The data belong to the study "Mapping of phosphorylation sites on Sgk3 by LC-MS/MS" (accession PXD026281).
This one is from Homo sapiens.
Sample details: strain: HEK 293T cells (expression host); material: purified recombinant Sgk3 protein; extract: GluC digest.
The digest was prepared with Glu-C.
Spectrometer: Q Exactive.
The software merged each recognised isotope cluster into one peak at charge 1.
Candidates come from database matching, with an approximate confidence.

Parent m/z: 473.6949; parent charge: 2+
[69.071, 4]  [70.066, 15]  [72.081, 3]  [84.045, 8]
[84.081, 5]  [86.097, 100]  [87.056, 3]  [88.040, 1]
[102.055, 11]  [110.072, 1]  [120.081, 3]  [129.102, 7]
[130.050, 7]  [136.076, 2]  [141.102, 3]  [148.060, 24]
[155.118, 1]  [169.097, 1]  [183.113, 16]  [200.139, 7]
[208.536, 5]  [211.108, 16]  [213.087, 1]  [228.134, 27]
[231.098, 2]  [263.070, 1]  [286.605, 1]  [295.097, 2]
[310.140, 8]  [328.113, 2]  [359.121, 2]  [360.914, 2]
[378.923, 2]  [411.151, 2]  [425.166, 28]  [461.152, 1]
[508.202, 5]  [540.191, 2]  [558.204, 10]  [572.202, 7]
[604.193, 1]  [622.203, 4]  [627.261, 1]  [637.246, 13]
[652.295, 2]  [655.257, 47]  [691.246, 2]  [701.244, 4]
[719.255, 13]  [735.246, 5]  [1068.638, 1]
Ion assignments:
86.097	imm. L/I
655.257	y6-CH4SO
425.166	int(PPDD)
228.134	b2
148.060	y1
211.108	b2-NH3
70.066	imm. P
719.255	y6
102.055	imm. E
558.204	y5-CH4SO
310.140	int(PPD)
84.045	imm. E-H2O
130.050	y1-H2O
200.139	a2
572.202	int(PPDDM(+15.99))
622.203	y5
701.244	y6-H2O
87.056	imm. N
652.295	b6
231.098	y2-CH4SO
328.113	int(PDD)
295.097	y2
88.040	imm. D
263.070	int(DM(+15.99))
604.193	y5-H2O
213.087	int(PD)
461.152	y4-CH4SO
Ranking:
  INPPDDM(+15.99)E, very high
Modifications: oxidation on M7 | Elemental formula: C38H59N9O17S | Error: +0.3 ppm | Explained intensity: 80% | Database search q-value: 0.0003 | Protein's organism: Homo sapiens | Neutral mass: 945.375 Da